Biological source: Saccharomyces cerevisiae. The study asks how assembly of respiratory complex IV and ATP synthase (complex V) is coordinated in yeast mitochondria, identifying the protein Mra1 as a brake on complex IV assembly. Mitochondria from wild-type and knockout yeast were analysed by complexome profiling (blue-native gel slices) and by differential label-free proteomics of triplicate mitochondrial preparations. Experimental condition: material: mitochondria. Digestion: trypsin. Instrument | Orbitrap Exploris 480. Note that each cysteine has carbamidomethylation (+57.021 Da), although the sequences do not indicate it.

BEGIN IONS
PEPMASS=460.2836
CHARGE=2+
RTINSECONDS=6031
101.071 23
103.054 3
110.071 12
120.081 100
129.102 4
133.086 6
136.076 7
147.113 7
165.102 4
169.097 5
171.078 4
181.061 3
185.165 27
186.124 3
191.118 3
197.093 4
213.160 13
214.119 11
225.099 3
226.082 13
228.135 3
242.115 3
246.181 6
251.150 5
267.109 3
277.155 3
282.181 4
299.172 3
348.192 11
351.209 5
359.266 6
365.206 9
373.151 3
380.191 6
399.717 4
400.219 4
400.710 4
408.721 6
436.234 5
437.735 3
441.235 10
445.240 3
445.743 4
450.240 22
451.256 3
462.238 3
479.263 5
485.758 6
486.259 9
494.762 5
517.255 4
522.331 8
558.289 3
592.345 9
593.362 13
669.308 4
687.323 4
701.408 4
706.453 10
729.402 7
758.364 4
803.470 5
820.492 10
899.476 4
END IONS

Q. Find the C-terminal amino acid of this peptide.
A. Residue: lysine (K).

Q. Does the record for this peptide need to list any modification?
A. No, none.

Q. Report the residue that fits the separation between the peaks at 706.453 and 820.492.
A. The residue matching the gap of 114.039 is asparagine (N), residue mass 114.043.

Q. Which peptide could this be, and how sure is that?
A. VNLAYLVK (0.99)

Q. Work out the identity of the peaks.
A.
y1 147.113
y2 246.181
y3 359.266
y4 522.331
y5 593.362
y6 706.453
y7 820.492
b2 214.119
y1-H2O 129.102
y7-NH3 803.470
b2-NH3 197.093
a2 186.124
imm. Y 136.076

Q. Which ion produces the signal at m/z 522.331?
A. Ion y4 is the peak at m/z 522.331: the last 4 residues (YLVK), charge 1+.

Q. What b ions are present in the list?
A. b2.